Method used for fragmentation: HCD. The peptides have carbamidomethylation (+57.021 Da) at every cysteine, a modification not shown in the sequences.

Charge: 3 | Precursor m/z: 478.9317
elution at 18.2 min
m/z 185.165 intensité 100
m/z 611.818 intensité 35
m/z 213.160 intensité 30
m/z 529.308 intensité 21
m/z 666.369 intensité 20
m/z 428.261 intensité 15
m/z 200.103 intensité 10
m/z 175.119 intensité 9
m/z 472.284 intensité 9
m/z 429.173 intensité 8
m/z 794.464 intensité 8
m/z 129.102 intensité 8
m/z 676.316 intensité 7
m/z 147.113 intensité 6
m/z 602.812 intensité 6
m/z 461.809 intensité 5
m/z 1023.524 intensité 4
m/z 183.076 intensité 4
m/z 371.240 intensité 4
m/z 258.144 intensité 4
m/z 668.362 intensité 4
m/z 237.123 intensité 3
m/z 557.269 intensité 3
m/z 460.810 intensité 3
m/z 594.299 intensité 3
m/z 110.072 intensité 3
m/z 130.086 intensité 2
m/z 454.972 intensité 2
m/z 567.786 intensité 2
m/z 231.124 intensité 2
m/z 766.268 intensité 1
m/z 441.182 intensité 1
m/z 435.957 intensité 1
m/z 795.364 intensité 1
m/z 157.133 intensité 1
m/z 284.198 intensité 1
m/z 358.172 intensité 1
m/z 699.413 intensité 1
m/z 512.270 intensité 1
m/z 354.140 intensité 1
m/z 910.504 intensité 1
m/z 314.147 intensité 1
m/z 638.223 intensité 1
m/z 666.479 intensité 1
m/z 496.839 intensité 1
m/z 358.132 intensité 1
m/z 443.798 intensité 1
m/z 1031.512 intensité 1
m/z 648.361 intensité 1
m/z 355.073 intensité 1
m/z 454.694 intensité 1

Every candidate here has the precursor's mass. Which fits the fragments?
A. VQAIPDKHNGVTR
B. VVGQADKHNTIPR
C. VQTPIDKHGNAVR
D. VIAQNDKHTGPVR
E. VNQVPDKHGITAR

D (VIAQNDKHTGPVR). The counts of b and y ions that match are 4 for A, 2 for B, 2 for C, 12 for D and 2 for E.

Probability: 0.99
Annotation:
| m/z | ion |
|---|---|
| 110.072 | Imm-H |
| 175.119 | y_1 |
| 185.165 | a_2 |
| 200.103 | int(AQ) |
| 213.160 | b_2 |
| 284.198 | b_3 |
| 314.147 | int(AQN) |
| 358.172 | int(NDK) |
| 371.240 | y_3 |
| 428.261 | y_4 |
| 429.173 | int(AQND) |
| 512.270 | y_9++ |
| 529.308 | y_5 |
| 567.786 | y_10-NH3++ |
| 602.812 | y_11-H2O++ |
| 611.818 | y_11++ |
| 648.361 | y_6-H2O |
| 666.369 | y_6 |
| 668.362 | y_12++ |
| 794.464 | y_7 |
| 1023.524 | y_9 |